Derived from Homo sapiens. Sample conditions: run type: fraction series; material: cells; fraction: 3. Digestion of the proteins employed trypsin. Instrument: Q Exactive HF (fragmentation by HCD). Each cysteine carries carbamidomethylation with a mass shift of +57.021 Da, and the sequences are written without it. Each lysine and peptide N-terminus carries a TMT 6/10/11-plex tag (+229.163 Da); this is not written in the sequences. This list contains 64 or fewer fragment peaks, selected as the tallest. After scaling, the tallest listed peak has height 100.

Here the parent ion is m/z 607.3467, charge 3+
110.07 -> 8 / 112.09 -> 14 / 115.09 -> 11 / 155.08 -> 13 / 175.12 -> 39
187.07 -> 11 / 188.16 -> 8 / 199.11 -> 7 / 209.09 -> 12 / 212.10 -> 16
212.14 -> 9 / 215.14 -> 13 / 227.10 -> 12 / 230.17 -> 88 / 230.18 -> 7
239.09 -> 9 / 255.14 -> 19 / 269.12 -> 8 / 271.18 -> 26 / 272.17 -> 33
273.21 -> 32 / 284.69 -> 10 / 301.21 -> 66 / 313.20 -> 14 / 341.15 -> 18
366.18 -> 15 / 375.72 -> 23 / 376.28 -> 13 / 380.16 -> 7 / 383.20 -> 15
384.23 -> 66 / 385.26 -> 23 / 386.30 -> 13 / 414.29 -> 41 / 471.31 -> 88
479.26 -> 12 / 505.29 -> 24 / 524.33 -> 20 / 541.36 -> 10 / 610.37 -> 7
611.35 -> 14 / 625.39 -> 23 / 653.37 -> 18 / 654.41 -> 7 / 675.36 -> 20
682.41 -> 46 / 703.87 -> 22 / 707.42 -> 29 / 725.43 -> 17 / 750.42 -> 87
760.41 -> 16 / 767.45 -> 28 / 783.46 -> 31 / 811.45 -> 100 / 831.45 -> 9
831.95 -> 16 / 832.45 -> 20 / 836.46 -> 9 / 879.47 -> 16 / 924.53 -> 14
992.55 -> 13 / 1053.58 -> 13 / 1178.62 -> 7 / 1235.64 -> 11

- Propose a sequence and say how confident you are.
  ALGPGGELEPERLPR
Assignment confidence: 99%

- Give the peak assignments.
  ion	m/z
immonium R-NH3	112.09
internal-GP	155.08
y1	175.12
internal-GE	187.07
internal-EP-CO	199.11
internal-GPG	212.10
internal-EP	227.10
whole tag	230.17
y2-NH3	255.14
internal-GPGG	269.12
y4(2+)	271.18
y2	272.17
a1	273.21
b1	301.21
internal-PGGE	341.15
y6-NH3(2+)	375.72
internal-PER	383.20
y6(2+)	384.23
y3	385.26
a2	386.30
b2	414.29
b3	471.31
y8(2+)	505.29
y4-NH3	524.33
y4	541.36
b5	625.39
y5-NH3	653.37
a6	654.41
y12(2+)	675.36
b6	682.41
y13(2+)	703.87
y6-NH3	750.42
y14(2+)	760.41
y6	767.45
a7	783.46
b7	811.45
y7-NH3	879.47
b8	924.53
y8-NH3	992.55
b9	1053.58
y10-NH3	1178.62
y11-NH3	1235.64

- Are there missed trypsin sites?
  It contains 1, located after R12.

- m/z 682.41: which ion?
  m/z: 682.41 | Ion: b6 | Description: the first 6 residues (ALGPGG), charge 1+